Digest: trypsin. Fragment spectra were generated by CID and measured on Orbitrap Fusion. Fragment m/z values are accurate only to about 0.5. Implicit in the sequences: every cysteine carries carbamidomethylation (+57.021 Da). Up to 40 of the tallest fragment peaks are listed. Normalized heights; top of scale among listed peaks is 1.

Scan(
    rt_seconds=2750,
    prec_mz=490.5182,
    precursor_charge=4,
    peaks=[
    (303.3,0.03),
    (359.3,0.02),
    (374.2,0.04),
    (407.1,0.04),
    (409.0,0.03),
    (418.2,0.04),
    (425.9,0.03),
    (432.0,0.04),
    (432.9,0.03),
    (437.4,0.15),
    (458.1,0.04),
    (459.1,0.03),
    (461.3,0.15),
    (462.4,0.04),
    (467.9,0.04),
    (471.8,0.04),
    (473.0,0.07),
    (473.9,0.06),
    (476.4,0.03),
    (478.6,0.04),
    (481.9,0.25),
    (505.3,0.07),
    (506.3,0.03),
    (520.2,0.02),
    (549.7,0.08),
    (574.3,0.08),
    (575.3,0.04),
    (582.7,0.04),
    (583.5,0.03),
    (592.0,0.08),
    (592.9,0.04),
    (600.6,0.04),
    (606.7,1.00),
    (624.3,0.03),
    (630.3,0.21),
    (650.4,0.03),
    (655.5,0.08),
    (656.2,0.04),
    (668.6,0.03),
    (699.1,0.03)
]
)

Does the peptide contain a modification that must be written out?
No, none to report.

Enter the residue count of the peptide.
The peptide is 18 residues long.

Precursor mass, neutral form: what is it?
Taking the proton mass 1.00728 off the m/z and then multiplying by 4 gives 1958.044 Da.

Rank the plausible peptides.
AAALHVSPDGRFLYATNR [confident, 98%]

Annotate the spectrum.
437.4 y11+++; 461.3 y4; 462.4 y4 iso1; 606.7 y10++; 630.3 y17+++; 650.4 b7

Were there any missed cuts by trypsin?
1 found, after R11.